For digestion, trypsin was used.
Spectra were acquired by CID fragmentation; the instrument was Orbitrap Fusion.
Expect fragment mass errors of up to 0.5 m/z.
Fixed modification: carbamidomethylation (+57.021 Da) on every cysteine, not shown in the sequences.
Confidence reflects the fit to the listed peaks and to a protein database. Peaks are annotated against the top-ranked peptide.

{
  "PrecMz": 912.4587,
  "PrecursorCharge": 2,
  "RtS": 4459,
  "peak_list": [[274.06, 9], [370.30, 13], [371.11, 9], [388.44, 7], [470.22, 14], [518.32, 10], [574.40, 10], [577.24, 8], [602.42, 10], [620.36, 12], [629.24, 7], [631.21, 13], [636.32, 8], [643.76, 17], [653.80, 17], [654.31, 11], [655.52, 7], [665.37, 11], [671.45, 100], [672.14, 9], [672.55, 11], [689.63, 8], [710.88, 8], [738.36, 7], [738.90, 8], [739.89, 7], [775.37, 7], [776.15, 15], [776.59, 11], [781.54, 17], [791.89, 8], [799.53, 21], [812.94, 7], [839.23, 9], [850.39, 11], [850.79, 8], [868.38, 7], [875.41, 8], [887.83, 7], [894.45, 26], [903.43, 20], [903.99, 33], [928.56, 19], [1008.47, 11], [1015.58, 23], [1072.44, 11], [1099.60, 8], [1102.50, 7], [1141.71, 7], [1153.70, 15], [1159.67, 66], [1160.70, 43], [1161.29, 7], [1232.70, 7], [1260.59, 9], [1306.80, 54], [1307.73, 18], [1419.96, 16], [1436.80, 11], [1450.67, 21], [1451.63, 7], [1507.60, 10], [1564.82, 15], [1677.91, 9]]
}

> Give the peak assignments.
388.44: y3 | 574.40: y5 | 671.45: y6 | 799.53: y7 | 928.56: y8 | 1015.58: y9 | 1159.67: y11 | 1306.80: y12 | 1419.96: y13 | 776.15: y14^2 | 274.06: b3 | 518.32: b5 | 665.37: b6 | 1153.70: b11 | 577.24: b11^2 | 1436.80: b14 | 1564.82: b15 | 1677.91: b16 | 370.30: y3-H2O | 781.54: y7-H2O | 1141.71: y11-H2O | 1232.70: b12-H2O | 903.43: parent-H2O^2 | 1160.70: y11 isotope | 1307.73: y12 isotope

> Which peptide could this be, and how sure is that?
ASDMLFGSSEKPSVQLK
Assignment confidence: confident, 99%
Other possibilities: -